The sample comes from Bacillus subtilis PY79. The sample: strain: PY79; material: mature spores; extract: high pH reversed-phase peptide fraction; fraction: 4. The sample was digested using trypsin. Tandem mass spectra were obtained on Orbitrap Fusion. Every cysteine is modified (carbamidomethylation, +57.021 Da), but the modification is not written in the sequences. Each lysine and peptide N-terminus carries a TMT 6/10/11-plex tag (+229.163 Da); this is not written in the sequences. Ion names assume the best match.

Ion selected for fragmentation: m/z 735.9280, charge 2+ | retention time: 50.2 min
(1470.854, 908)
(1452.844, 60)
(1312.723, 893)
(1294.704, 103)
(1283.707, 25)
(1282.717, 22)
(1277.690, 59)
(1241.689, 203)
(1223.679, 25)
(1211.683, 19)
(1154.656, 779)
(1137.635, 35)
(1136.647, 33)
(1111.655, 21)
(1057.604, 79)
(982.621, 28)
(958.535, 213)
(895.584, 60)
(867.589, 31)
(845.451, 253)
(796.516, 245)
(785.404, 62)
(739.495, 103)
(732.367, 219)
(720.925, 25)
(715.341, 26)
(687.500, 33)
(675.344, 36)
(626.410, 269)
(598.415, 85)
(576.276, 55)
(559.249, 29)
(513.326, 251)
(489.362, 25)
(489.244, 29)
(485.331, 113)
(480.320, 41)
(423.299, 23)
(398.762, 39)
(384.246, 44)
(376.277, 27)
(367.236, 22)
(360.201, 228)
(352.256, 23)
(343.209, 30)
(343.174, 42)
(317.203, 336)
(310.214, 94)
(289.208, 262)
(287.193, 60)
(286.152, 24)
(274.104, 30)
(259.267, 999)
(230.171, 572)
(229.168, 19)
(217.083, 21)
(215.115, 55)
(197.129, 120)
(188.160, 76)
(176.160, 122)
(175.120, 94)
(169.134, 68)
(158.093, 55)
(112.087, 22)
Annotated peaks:
175.120	y1 +R
360.201	y4 +GAG
489.244	y5 +E
576.276	y6 +S
675.344	y7 +V
732.367	y8 +G
845.451	y9 +L
958.535	y10 +I
1057.604	y11 +V
1154.656	y12 +P
317.203	b1 +S
513.326	b3 +PV
626.410	b4 +I
739.495	b5 +L
796.516	b6 +G
895.584	b7 +V
982.621	b8 +S
1111.655	b9 +E
158.093	y1-NH3
215.115	y2-NH3
286.152	y3-NH3
343.174	y4-NH3
559.249	y6-NH3
715.341	y8-NH3
1136.647	y12-H2O
1137.635	y12-NH3
289.208	a1
485.331	a3
598.415	a4
867.589	a7
1470.854	prec
169.134	int(PV-CO)
197.129	int(PV)
217.083	int(SE)
274.104	int(SEG)
310.214	int(PVI)
423.299	int(PVIL)
480.320	int(PVILG)
112.087	imm. R-NH3
230.171	cleaved tag
Assignment: SPVILGVSEGAGR (very high)
Calculated monoisotopic mass: 1469.8405 Da | Intensity explained: 67% | Cleavages seen: 10 of 12 | Protein's organism: Bacillus subtilis | Observed mass: 1469.841 Da | Order taken from the database: G10-G12